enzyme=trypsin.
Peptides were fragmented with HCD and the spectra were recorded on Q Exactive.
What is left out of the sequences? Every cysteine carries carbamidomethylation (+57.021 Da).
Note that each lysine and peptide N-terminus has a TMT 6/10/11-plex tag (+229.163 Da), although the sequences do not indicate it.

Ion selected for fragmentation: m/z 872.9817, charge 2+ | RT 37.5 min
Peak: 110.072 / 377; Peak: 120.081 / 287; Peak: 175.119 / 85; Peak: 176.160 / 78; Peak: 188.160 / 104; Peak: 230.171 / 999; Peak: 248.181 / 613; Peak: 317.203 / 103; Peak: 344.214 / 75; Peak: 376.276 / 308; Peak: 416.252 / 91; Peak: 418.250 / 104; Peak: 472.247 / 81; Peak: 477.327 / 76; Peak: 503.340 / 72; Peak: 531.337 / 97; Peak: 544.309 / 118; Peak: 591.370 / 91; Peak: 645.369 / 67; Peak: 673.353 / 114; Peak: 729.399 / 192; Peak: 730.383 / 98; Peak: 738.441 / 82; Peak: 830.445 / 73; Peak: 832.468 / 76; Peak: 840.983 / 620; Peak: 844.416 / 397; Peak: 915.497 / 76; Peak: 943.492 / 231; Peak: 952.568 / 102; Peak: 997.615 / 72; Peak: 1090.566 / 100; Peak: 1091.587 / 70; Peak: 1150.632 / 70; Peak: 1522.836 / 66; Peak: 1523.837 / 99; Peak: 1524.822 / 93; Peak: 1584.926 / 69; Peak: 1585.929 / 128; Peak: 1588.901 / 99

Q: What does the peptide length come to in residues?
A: 11 residues in total.

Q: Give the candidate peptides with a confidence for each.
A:
1. STLM(ox)DTLFNTK (confidence 0.99)

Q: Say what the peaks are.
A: imm. F (120.081), tag ion (230.171), b1 (317.203), y1 (376.276), b2 (418.250), y2 (477.327), a3 (503.340), b3 (531.337), y3 (591.370), b5-CH4SO (729.399), y4 (738.441), b6-CH4SO (830.445), precursor-CH4SO^2 (840.983), y6 (952.568), y8-CH4SO (1150.632)

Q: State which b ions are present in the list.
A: b1, b2 and b3.

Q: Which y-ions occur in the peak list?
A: y1, y2, y3, y4 and y6.

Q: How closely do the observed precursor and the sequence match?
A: The computed m/z is 872.9814; the error is therefore +0.3 ppm.

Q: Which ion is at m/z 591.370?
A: Assignment for m/z 591.370: y3, i.e. the last 3 residues (NTK), charge 1+.